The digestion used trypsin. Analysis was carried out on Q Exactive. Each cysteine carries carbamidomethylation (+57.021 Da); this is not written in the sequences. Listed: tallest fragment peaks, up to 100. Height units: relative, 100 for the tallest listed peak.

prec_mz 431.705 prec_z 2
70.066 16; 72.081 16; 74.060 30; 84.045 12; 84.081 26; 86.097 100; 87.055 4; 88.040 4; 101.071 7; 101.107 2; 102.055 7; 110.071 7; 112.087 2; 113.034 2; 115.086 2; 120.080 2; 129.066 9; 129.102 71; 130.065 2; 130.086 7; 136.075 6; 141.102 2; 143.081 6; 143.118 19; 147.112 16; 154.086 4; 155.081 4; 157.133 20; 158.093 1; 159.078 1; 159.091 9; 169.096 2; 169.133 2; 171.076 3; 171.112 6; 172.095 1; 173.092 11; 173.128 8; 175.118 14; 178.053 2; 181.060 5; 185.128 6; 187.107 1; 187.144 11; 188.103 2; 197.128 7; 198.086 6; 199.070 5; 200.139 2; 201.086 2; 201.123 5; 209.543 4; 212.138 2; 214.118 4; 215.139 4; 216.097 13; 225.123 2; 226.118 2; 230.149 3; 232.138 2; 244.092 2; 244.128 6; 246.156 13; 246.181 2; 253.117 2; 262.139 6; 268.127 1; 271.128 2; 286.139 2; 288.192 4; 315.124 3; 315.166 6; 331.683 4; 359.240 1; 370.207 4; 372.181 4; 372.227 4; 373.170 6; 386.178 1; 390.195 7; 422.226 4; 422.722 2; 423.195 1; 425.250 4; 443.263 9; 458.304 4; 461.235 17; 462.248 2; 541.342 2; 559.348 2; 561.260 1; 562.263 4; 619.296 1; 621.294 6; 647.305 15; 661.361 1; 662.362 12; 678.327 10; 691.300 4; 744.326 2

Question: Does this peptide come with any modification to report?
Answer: None to report.

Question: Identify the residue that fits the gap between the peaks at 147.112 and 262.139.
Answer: The separation is 115.027, consistent with aspartate (D) at residue mass 115.027.

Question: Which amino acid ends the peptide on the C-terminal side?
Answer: Lysine (K).

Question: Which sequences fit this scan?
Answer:
1. TNWAQDK (99%)

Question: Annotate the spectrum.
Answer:
* 147.112 = y1
* 262.139 = y2
* 390.195 = y3
* 461.235 = y4
* 216.097 = b2
* 129.102 = y1-H2O
* 130.086 = y1-NH3
* 244.128 = y2-H2O
* 373.170 = y3-NH3
* 744.326 = y6-NH3
* 198.086 = b2-H2O
* 199.070 = b2-NH3
* 74.060 = a1
* 188.103 = a2
* 423.195 = p-NH3++
* 386.178 = int WAQ
* 84.045 = imm. Q-NH3
* 84.081 = imm. K-NH3
* 87.055 = imm. N
* 88.040 = imm. D
* 101.071 = imm. Q
* 101.107 = imm. K
* 159.091 = imm. W

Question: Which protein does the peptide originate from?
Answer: Glycerol kinase (glpK, A0A9R0U6E9), residues 465 to 471.